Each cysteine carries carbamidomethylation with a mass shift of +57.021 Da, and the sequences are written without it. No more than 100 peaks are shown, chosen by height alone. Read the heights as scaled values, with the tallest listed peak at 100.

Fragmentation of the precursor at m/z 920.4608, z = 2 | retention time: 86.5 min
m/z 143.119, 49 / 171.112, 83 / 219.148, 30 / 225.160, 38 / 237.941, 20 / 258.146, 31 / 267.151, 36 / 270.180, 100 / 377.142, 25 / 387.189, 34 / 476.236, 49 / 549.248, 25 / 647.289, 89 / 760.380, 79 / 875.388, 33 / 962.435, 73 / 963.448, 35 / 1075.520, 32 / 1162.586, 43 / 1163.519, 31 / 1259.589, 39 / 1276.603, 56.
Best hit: GLVFFNSLSDLGNAEEK
Certainty: 0.99
Could also be: none close
Modified residues: none; Mass error: +1.1 ppm; Backbone bonds with an ion: 8 of 16; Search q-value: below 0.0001; Source protein: ATP-dependent RNA helicase, DEAD/DEAH box family (SP_1483, A0A0H2UQQ9); Residues: 231-247; Neutral mass: 1838.907 Da; Order not fixed by the main ion series: G1-L2, N6-S7, S9-D10, G12-N13, A14-K17
Peak identities:
mz,ion
143.119,a2
171.112,b2
258.146,y2-H2O
270.180,b3
387.189,y3-H2O
476.236,y4
647.289,y6
760.380,y7
962.435,y9
1075.520,y10
1276.603,y12

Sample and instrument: The sample derives from Streptococcus pneumoniae TIGR4. The protease here was trypsin. The experiment used Q Exactive HF as its mass spectrometer.